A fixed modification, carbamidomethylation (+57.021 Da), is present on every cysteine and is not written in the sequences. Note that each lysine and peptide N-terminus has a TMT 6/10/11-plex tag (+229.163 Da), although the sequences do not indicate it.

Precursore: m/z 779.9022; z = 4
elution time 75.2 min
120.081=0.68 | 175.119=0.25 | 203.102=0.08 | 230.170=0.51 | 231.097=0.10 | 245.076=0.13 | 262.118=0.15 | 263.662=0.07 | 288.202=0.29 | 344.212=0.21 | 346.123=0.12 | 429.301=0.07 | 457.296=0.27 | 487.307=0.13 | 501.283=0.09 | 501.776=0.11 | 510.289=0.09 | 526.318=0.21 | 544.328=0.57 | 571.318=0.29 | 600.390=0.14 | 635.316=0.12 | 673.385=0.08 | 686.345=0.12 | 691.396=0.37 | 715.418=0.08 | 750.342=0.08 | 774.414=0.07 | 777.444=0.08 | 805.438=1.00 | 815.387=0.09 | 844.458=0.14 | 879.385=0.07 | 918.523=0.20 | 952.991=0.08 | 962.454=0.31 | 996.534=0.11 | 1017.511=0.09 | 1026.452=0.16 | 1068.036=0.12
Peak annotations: 805.438 is b5, 120.081 is imm. F, 544.328 is b3, 230.170 is cleaved tag, 691.396 is b4, 962.454 is y8-CH4SO, 288.202 is y2, 571.318 is y5-CH4SO, 457.296 is b2, 175.119 is y1, 526.318 is b3-H2O, 344.212 is b1, 918.523 is b6, 1026.452 is y8, 262.118 is internal-FN, 600.390 is internal-ELK, 487.307 is internal-KE, 245.076 is internal-ED, 686.345 is y6-CH4SO, 635.316 is y5, 346.123 is internal-TED, 996.534 is b13++, 231.097 is internal-TE, 815.387 is y7-CH4SO, 777.444 is a5, 750.342 is y6, 715.418 is internal-DELK, 203.102 is internal-TE-CO, 673.385 is b4-H2O, 429.301 is a2, 879.385 is y7
Potential peptides: {"NLSFNITEDELKEVFEDAM[Oxidation]EIR": 0.99}
Calculated monoisotopic mass: 3115.5789 Da
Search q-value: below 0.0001
From protein: Nucleolin (Ncl, P09405)
Taxon: Mus musculus
Order not fixed by the main ion series: T7-E13, A18-E20

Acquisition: In terms of species, the sample is from Mus musculus. Protease for the digest: trypsin. Fragmentation: HCD; instrument: Q Exactive Plus.